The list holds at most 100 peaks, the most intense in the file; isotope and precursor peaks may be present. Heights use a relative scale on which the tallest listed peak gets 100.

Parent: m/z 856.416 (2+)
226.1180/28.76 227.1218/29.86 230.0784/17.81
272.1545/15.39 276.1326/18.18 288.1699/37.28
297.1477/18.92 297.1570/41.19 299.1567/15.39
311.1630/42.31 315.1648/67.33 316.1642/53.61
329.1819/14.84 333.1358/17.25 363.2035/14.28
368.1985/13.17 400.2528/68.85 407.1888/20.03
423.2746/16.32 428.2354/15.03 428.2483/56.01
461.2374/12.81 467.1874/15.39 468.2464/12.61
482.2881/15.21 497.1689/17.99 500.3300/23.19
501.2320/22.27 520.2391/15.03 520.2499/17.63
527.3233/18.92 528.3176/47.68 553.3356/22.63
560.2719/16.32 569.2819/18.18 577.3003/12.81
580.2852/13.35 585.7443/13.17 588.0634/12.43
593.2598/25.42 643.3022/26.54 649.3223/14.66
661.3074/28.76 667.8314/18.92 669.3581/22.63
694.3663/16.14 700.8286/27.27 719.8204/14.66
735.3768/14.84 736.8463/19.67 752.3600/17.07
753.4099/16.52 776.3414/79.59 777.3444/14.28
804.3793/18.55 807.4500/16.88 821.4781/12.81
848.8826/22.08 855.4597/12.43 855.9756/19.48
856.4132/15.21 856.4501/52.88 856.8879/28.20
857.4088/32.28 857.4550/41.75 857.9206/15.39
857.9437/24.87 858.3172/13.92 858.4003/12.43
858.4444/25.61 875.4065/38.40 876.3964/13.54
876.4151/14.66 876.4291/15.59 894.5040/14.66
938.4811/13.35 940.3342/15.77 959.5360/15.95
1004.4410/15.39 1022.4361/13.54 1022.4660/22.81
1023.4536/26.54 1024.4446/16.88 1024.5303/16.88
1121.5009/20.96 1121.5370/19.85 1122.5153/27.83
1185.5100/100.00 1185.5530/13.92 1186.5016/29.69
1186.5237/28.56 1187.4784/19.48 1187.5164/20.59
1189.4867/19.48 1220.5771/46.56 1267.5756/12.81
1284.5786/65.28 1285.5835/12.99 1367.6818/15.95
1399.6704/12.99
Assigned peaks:
mz,ion
661.3074,y6
776.3414,y7 +D
875.4065,y8 +V
1022.4361,y9 +M[Oxidation]
1185.5100,y10 +Y
593.2598,y10++
1284.5786,y11 +V
315.1648,b4
428.2483,b5 +I
527.3233,b6 +V
501.2320,y4-H2O
643.3022,y6-H2O
858.4003,y8-NH3
1004.4410,y9-H2O
1121.5009,y10-CH4SO
1220.5771,y11-CH4SO
226.1180,b3-H2O
297.1570,b4-H2O
400.2528,a5
856.4132,prec++
777.3444,y7 isotope
876.4151,y8 isotope
1186.5237,y10 isotope
1285.5835,y11 isotope
What it could be:
- GVSAIVYM[Oxidation]VDAADQEK, 90%
Mods: oxidation on M8
Cleavages seen: 7 of 15
From protein: ADP-ribosylation factor-like protein 8A (Arl8a, Q8VEH3)
Protein positions: 88-103
Observed mass: 1710.817 Da

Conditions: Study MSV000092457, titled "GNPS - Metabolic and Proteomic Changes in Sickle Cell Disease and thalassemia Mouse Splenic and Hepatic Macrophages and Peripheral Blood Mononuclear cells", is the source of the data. Taxonomy: Mus musculus. Conditions of this sample: material: spleen macrophages; health: beta-thalassemia; genotype: Hbbth3/+ (heterozygous beta1/beta2 globin deletion). Proteins were proteolysed with trypsin. Measurements were performed with timsTOF Pro 2 as the instrument.